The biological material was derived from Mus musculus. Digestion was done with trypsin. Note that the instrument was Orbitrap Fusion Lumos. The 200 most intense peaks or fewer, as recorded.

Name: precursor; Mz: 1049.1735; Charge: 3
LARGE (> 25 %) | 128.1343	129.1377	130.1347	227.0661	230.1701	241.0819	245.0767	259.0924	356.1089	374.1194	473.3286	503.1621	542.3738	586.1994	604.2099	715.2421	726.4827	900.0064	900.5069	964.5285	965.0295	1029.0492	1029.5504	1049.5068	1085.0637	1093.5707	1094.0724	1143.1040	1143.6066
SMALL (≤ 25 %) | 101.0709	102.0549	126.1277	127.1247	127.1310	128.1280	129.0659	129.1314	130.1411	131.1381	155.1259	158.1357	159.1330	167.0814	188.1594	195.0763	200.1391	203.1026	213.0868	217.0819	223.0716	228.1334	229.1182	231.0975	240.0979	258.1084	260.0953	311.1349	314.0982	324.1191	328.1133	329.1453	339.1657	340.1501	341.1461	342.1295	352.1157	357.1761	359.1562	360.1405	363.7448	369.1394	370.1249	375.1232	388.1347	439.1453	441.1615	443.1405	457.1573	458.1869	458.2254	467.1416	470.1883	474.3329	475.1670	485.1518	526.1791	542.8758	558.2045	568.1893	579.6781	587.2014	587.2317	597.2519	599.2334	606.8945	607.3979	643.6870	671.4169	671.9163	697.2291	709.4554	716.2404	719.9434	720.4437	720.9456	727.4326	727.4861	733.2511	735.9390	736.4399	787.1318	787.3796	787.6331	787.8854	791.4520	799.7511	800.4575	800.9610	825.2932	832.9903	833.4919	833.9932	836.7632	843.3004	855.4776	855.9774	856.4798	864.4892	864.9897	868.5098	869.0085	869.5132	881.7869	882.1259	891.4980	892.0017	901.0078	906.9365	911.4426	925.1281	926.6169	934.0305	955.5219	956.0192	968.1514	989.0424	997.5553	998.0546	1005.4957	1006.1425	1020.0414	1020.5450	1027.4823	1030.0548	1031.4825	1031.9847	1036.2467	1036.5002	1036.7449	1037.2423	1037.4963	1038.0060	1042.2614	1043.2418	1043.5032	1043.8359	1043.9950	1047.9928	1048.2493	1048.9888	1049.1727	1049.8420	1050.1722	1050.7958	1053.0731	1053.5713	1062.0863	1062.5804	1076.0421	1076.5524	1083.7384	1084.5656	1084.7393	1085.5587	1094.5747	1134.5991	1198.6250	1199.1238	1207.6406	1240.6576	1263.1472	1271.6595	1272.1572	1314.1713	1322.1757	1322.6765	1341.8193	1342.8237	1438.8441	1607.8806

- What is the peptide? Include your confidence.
  1. [Acetyl]-SDEETEQVEEEAQEEEEK[TMT6plex]PRPK[TMT6plex] (0.99)

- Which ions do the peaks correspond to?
  1094.0724 = y14 2+ M+1; 374.1194 = b3; 245.0767 = b2; 1093.5707 = y14 2+; 1143.6066 = y15 2+ M+1; 227.0661 = b2-H2O; 900.0064 = y11 2+; 1029.5504 = y13 2+ M+1; 503.1621 = b4; 900.5069 = y11 2+ M+1; 726.4827 = y4; 1049.5068 = parent 3+ M+1; 1029.0492 = y13 2+; 586.1994 = b5-H2O; 1143.1040 = y15 2+; 230.1701 = whole tag; 259.0924 = int EE; 964.5285 = y12 2+; 130.1347 = reporter; 965.0295 = y12 2+ M+1; 604.2099 = b5; 241.0819 = int EE-H2O; 715.2421 = b6-H2O; 473.3286 = y2; 128.1343 = reporter; 129.1377 = reporter; 542.3738 = y5 2+; 356.1089 = b3-H2O; 1085.0637 = y14-NH3 2+; 130.1411 = reporter; 864.4892 = y10 2+; 127.1310 = reporter; 1199.1238 = y16-NH3 2+ M+1; 131.1381 = reporter; 727.4861 = y4 M+1; 1049.8420 = parent 3+ M+2; 231.0975 = int ET; 342.1295 = int EET-H2O; 359.1562 = int TEQ; 485.1518 = b4-H2O; 102.0549 = a1; 1084.5656 = y14-H2O 2+; 1272.1572 = y17 2+ M+1; 128.1280 = reporter; 736.4399 = y8 2+ M+1; 127.1247 = reporter; 126.1277 = reporter; 1083.7384 = y5; 213.0868 = int ET-H2O; 1049.1727 = parent 3+; 864.9897 = y10 2+ M+1; 1043.5032 = parent-NH3 3+; 1198.6250 = y16-NH3 2+; 258.1084 = int EQ; 671.4169 = y7 2+; 1020.0414 = y13-H2O 2+; 542.8758 = y5 2+ M+1; 1020.5450 = y13-H2O 2+ M+1; 1322.6765 = y18 2+ M+1; 1094.5747 = y14 2+ M+2; 735.9390 = y8 2+; 240.0979 = int EQ-H2O; 1050.1722 = parent 3+ M+3; 855.9774 = y10-NH3 2+; 891.4980 = y11-NH3 2+; 388.1347 = int EEE; 671.9163 = y7 2+ M+1; 1322.1757 = y18 2+; 1271.6595 = y17 2+; 475.1670 = a4; 217.0819 = a2; 1043.8359 = parent-NH3 3+ M+1; 955.5219 = y12-H2O 2+; 129.1314 = reporter; 1134.5991 = y15-NH3 2+; 229.1182 = int VE; 1030.0548 = y13 2+ M+2; 370.1249 = int EEE-H2O; 800.9610 = y9 2+ M+1; 200.1391 = int QV-CO; 375.1232 = b3 M+1; 1085.5587 = y14-NH3 2+ M+1; 892.0017 = y11-NH3 2+ M+1; 1263.1472 = y17-NH3 2+; 901.0078 = y11 2+ M+2; 228.1334 = int QV; 606.8945 = y6 2+; 587.2014 = b5-H2O M+1; 709.4554 = y4-NH3; 339.1657 = int EQV-H2O; 843.3004 = b7-H2O; 1342.8237 = y7 M+1; 458.2254 = int TEQV; 203.1026 = int ET-CO; 357.1761 = int EQV; 1084.7393 = y5 M+1; 800.4575 = y9 2+; 360.1405 = int EET; 733.2511 = b6; 101.0709 = Imm-Q; 458.1869 = int EEAQ; 311.1349 = int EAQ-H2O; 363.7448 = y4 2+; 329.1453 = int EAQ; 260.0953 = int EE M+1; 474.3329 = y2 M+1; 956.0192 = y12-H2O 2+ M+1; 855.4776 = y10-H2O 2+; 716.2404 = b6-H2O M+1; 856.4798 = y10-NH3 2+ M+1; 1341.8193 = y7; 791.4520 = y9-H2O 2+; 341.1461 = int TEQ-H2O

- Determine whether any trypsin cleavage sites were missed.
  No, none.

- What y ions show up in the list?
  y2, y4, y5, y6, y7, y8, y9, y10, y11, y12, y13, y14, y15, y17 and y18.

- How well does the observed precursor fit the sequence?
  m/z (calc) = 1049.1736; error = 0.0 ppm.

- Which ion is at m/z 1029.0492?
  The ion at m/z 1029.0492 is y13 2+, corresponding to the last 13 residues (EEAQEEEEKPRPK), charge 2+.